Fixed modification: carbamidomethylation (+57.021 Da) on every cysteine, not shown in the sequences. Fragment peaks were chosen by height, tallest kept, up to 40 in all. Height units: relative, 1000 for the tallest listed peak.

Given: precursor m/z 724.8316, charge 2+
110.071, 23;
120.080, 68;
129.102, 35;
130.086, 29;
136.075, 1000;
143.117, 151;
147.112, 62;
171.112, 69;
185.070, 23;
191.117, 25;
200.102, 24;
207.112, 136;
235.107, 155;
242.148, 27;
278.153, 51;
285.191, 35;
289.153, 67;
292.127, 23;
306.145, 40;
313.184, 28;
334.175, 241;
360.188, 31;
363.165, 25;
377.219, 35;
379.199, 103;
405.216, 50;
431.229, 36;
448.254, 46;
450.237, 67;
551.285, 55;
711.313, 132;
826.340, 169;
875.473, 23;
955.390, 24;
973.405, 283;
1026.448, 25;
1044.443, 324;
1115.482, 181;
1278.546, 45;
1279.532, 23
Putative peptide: GLYAAFDCTATMK
Match confidence: 0.99
Other candidates: none found
Modified residues: only the fixed ones; Chemical formula: C63H97N15O20S2; Calculated monoisotopic mass: 1447.6476 Da; Cleavages seen: 11 of 12; Observed mass: 1447.649 Da
Identified fragments:
120.080  Imm-F
129.102  y1-H2O+
130.086  y1-NH3+
136.075  Imm-Y
143.117  a2+
147.112  y1+
171.112  b2+
207.112  int YA-CO
235.107  int YA
278.153  y2+
306.145  int YAA
334.175  b3+
377.219  a4+
379.199  y3+
405.216  b4+
450.237  y4+
551.285  y5+
711.313  y6+
826.340  y7+
955.390  y8-H2O+
973.405  y8+
1044.443  y9+
1115.482  y10+
1278.546  y11+

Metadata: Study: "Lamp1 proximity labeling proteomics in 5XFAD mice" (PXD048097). The biological source of the sample is Mus musculus. Conditions of this sample: treatment: proximity labeling with Lamp1 bait. The protease used was trypsin. Precursors were fragmented using HCD; instrument: Q Exactive.